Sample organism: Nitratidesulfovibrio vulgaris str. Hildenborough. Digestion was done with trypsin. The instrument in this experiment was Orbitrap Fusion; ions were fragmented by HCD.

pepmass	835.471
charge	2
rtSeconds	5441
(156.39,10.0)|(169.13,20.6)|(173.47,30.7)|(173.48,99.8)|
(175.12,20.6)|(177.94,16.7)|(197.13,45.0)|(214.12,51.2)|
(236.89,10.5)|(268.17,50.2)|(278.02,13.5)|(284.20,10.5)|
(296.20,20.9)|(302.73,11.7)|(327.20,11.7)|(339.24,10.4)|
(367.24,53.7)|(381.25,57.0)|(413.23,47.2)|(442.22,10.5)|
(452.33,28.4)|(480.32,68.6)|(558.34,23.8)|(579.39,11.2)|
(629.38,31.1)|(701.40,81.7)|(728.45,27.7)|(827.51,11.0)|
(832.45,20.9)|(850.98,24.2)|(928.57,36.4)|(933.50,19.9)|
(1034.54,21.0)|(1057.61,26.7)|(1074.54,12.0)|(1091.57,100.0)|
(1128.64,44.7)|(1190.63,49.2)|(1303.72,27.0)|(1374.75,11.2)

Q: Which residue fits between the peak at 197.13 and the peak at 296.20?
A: The spacing of 99.07 matches valine (V), whose residue mass is 99.07.

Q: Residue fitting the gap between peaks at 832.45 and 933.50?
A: It works out to 101.05, which fits threonine (T) (residue mass 101.05).

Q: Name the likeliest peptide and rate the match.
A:
1. VPVALVGTTMPGGMVIK [0.99]

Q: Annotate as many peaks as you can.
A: 169.13: a2, 197.13: b2, 268.17: int(PVA), 284.20: int(VAL), 296.20: b3, 339.24: a4, 367.24: b4, 381.25: int(PVAL), 442.22: int(PGGMV), 452.33: a5, 480.32: b5, 579.39: b6, 701.40: y7, 832.45: y8, 933.50: y9, 1034.54: y10, 1074.54: y11-NH3, 1091.57: y11, 1190.63: y12, 1303.72: y13, 1374.75: y14